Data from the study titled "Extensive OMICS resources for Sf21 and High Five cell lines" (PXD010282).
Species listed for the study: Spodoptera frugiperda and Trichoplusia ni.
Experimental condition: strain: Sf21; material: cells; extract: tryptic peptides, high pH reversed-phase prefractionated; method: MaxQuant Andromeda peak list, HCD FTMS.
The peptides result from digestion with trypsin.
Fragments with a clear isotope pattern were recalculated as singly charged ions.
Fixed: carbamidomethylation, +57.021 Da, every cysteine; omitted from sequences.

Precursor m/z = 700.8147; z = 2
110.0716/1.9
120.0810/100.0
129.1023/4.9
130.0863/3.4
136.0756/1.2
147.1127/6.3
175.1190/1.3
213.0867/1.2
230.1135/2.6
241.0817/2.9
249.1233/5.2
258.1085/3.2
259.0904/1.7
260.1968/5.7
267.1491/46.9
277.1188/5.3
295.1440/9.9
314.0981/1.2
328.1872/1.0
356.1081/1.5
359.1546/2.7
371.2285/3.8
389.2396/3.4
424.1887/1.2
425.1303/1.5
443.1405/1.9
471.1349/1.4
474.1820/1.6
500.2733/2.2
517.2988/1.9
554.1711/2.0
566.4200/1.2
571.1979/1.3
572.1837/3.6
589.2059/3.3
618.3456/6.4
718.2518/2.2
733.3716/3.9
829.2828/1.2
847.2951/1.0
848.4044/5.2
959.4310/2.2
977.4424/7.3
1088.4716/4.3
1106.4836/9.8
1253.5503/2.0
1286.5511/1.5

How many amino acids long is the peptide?
11 residues.

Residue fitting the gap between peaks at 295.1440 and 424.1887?
Gap of 129.0447 observed, consistent with residue mass 129.0426 for glutamate (E).

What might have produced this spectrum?
FFEEDDTQELK, probability 99%

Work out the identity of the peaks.
147.1127 y1 +K
260.1968 y2 +L
389.2396 y3 +E
517.2988 y4 +Q
618.3456 y5 +T
733.3716 y6 +D
848.4044 y7 +D
977.4424 y8 +E
1106.4836 y9 +E
1253.5503 y10 +F
295.1440 b2 +FF
424.1887 b3 +E
129.1023 y1-H2O
130.0863 y1-NH3
371.2285 y3-H2O
500.2733 y4-NH3
959.4310 y8-H2O
1088.4716 y9-H2O
267.1491 a2
230.1135 internal-TQ
241.0817 internal-EE-H2O
249.1233 internal-FE-CO
258.1085 internal-QE
259.0904 internal-EE
277.1188 internal-FE
359.1546 internal-TQE
474.1820 internal-DTQE
120.0810 Imm-F

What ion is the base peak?
The peak at m/z 120.0810 is Imm-F: the immonium ion of phenylalanine.

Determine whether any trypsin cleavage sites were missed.
Count: 0.

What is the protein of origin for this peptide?
26S proteasome non-ATPase regulatory subunit 12 (LOC118264598, A0A2H1WLC9, Spodoptera frugiperda), residues 216 to 226.

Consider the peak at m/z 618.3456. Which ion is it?
That peak, m/z 618.3456, is y5: the last 5 residues (TQELK), charge 1+.